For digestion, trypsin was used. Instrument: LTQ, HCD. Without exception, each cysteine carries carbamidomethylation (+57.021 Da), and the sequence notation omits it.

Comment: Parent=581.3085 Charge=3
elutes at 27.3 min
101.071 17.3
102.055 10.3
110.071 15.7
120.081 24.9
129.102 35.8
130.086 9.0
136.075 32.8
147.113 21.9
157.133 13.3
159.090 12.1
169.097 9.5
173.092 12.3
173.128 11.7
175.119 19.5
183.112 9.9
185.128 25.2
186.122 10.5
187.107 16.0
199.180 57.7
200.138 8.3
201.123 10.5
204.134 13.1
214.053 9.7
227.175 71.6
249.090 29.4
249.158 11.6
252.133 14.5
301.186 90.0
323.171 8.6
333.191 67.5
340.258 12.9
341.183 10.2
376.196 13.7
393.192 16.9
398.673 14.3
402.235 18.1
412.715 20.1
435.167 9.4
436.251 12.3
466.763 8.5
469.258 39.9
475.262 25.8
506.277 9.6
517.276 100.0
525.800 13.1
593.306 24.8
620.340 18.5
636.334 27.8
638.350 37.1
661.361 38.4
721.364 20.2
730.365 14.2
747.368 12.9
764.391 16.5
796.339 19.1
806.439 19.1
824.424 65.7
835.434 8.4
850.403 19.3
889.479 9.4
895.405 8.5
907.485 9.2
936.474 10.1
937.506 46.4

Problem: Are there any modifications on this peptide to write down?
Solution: Modifications to report: none.

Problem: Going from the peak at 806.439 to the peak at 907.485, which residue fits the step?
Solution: Observed difference: 101.046. Matching residue: threonine (T). Residue mass: 101.048.

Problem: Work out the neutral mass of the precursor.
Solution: M = (m/z − 1.00728) × 3 = 1740.904 Da.

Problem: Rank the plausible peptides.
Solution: KPDPLSPATAQSFTPGK
Chance of being right: 99%

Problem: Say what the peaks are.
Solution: 147.113 y1+ +K; 204.134 y2+ +G; 301.186 y3+ +P; 402.235 y4+ +T; 636.334 y6+ +SF; 764.391 y7+ +Q; 835.434 y8+ +A; 936.474 y9+ +T; 341.183 b3+ +KPD; 638.350 b6+ +PLS; 806.439 b8+ +PA; 907.485 b9+ +T; 721.364 b14++; 129.102 y1-H2O+; 130.086 y1-NH3+; 186.122 y2-H2O+; 187.107 y2-NH3+; 747.368 y7-NH3+; 323.171 b3-H2O+; 620.340 b6-H2O+; 889.479 b9-H2O+; 101.071 imm(Q); 120.081 imm(F)

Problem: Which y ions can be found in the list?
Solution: y1, y2, y3, y4, y6, y7, y8 and y9.

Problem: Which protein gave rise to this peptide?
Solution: Quinone oxidoreductase-like protein (At5g16960, Q9LFK5), residues 61 to 77 (not unique: other genes encoding it, 3).